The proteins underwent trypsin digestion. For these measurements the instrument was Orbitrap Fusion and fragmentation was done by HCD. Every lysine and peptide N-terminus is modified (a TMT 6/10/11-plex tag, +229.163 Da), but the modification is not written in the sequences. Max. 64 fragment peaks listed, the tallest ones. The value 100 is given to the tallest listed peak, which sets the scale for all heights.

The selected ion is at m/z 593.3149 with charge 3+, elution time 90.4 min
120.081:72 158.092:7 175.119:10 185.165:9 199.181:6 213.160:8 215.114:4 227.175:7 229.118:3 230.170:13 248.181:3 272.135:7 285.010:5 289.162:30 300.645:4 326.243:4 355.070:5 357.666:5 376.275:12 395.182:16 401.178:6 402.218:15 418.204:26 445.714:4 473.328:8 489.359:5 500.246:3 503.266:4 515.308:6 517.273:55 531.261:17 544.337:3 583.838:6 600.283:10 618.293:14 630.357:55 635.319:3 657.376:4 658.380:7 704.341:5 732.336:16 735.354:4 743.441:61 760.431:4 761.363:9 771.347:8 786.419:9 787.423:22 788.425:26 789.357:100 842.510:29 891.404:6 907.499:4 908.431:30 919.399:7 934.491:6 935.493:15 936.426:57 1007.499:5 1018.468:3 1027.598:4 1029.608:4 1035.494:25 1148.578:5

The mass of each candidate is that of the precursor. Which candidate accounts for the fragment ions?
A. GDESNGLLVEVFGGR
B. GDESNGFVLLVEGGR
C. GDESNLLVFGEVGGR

B
Match counts for b and y ions: 7 for A, 15 for B and 7 for C.

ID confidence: 99%
Annotated peaks: 175.12 (y(1)), 289.16 (y(3)), 418.20 (y(4)), 517.27 (y(5)), 630.36 (y(6)), 743.44 (y(7)), 842.51 (y(8)), 402.22 (b(2)), 531.26 (b(3)), 618.29 (b(4)), 732.34 (b(5)), 789.36 (b(6)), 936.43 (b(7)), 1035.49 (b(8)), 1148.58 (b(9)), 158.09 (y(1)-NH3), 215.11 (y(2)-NH3), 272.14 (y(3)-NH3), 401.18 (y(4)-NH3), 500.25 (y(5)-NH3), 600.28 (b(4)-H2O), 771.35 (b(6)-H2O), 919.40 (b(7)-NH3), 1018.47 (b(8)-NH3), 503.27 (a(3)), 704.34 (a(5)), 761.36 (a(6)), 908.43 (a(7)), 1007.50 (a(8)), 185.17 (int. VL-CO), 199.18 (int. LL-CO), 213.16 (int. VL), 227.18 (int. LL), 229.12 (int. VE), 326.24 (int. VLL), 120.08 (immonium F), 230.17 (tag ion)